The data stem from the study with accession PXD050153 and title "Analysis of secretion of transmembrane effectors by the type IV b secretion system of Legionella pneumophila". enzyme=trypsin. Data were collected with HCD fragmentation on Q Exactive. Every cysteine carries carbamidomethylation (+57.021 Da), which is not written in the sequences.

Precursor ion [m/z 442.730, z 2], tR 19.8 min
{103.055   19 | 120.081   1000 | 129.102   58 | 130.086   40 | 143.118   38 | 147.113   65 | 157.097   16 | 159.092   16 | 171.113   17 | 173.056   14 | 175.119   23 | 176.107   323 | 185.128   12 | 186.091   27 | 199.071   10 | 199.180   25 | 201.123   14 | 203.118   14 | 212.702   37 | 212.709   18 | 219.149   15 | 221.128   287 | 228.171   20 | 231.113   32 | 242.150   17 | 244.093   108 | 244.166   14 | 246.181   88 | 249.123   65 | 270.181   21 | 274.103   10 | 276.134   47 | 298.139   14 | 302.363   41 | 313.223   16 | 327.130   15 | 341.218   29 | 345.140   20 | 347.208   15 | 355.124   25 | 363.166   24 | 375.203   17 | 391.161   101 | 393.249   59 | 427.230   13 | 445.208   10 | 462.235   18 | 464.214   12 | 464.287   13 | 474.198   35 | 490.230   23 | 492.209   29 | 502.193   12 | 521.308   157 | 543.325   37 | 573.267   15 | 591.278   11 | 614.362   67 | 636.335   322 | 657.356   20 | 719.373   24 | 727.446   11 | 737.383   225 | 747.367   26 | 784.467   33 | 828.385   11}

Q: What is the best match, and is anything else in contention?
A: FTDGAFVK
Assignment confidence: confident

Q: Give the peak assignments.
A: 120.081 (Imm-F); 129.102 (y1-H2O); 130.086 (y1-NH3); 147.113 (y1); 173.056 (int DG); 221.128 (a2); 228.171 (y2-H2O); 231.113 (b2-H2O); 244.093 (int DGA); 246.181 (y2); 249.123 (b2); 274.103 (int TDG); 276.134 (int GAF); 345.140 (int TDGA); 375.203 (int GAFV); 391.161 (int DGAF); 393.249 (y3); 464.214 (a5); 464.287 (y4); 474.198 (b5-H2O); 492.209 (b5); 521.308 (y5); 636.335 (y6); 719.373 (y7-H2O); 737.383 (y7)

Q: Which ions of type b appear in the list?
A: b2 and b5.

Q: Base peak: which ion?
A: Peak m/z 120.081 -> Imm-F: the immonium ion of phenylalanine.